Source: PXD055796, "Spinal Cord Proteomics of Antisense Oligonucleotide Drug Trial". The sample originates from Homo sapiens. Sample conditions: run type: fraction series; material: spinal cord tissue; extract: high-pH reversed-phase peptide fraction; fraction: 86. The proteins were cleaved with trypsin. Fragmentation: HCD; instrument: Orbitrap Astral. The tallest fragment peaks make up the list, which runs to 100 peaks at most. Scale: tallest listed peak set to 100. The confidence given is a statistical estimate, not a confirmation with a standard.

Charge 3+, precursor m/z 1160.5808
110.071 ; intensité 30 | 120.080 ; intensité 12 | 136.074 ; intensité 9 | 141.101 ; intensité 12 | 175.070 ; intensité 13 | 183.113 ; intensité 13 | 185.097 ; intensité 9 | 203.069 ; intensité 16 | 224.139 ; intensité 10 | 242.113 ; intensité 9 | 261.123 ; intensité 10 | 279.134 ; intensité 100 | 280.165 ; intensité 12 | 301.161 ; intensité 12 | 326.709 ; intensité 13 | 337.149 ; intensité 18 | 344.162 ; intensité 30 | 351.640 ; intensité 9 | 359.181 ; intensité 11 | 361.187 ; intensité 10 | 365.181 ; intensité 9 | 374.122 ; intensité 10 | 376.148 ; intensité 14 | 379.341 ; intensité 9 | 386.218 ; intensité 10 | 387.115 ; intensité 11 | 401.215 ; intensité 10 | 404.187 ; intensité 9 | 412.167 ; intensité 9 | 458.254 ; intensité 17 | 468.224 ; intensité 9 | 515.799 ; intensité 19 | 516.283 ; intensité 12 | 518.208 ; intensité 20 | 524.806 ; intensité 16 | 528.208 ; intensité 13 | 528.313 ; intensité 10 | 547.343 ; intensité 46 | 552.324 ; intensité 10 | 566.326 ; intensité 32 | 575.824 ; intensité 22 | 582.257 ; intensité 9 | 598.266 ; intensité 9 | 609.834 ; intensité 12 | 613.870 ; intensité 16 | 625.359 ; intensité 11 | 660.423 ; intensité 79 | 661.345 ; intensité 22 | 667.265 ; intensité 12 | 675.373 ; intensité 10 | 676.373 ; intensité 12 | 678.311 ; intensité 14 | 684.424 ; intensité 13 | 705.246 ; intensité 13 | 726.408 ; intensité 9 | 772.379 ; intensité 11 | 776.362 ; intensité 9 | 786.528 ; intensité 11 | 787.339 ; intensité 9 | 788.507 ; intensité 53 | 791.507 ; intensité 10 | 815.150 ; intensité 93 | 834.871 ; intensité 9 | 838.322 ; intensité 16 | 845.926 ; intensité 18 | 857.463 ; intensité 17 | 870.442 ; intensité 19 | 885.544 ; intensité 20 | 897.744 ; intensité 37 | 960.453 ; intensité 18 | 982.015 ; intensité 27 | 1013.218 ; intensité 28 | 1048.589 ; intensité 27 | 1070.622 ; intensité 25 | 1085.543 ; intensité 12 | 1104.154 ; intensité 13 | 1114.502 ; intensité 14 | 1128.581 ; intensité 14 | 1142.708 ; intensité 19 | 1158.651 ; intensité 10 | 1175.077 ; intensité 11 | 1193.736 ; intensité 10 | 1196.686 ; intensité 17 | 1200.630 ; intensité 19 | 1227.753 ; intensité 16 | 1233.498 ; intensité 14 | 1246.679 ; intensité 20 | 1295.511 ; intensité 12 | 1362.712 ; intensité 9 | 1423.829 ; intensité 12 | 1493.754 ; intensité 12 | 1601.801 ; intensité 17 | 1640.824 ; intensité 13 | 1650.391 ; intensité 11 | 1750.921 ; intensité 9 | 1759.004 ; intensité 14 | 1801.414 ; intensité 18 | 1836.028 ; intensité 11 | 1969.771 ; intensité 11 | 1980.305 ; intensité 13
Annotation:
y2 +PY 279.134
b2 +[TMTpro]-LE 547.343
b3 +L 660.423
b5 +PQ 885.544
b6 +Y 1048.589
b12 1640.824
y2-H2O 261.123
y11-H2O 1246.679
imm(Y) 136.074
Ranked matches:
1. [TMTpro]-LELPQYTSSDSDVESPYTLIDSLVLMPY	tentative
Neutral mass: 3478.721 Da